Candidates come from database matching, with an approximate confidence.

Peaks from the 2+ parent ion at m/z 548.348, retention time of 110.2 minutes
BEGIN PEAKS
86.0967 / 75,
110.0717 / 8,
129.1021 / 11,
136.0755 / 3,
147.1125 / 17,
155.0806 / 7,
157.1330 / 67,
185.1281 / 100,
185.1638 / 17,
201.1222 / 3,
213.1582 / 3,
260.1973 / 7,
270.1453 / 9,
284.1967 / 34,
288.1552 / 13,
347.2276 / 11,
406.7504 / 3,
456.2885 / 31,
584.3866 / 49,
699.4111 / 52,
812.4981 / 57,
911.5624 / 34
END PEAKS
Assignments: 86.0967 [immonium L/I] | 129.1021 [y1-H2O+] | 147.1125 [y1+] | 157.1330 [a2+] | 185.1281 [b2+] | 185.1638 [internal LV-CO] | 201.1222 [y2-NH3+] | 213.1582 [internal LV] | 284.1967 [b3+] | 406.7504 [y7++] | 456.2885 [y8++] | 584.3866 [y5+] | 699.4111 [y6+] | 812.4981 [y7+] | 911.5624 [y8+]
Rank 1: ALVIDIRPAK
Conf.: 0.99
Next best: none
PTMs: none; Formula: C50H90N14O13; Matched intensity: 90%; Bond coverage: 5 of 9; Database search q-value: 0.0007; Source protein: Sulfurtransferase (PP_5055, Q88CX5); Protein positions: 52-61; Neutral mass: 1094.681 Da; Order not fixed by the main ion series: A1-L2, I6-A9

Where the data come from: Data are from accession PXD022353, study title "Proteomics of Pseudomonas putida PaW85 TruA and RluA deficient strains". Organism of origin: Pseudomonas putida KT2440. Sample conditions: strain: PaW85 (KT2440 isogenic); material: whole cells; genotype: wild type; medium: M9 glucose + casamino acids; time: mid-log phase. The enzyme used for digestion was trypsin. Data acquired on LTQ Orbitrap XL.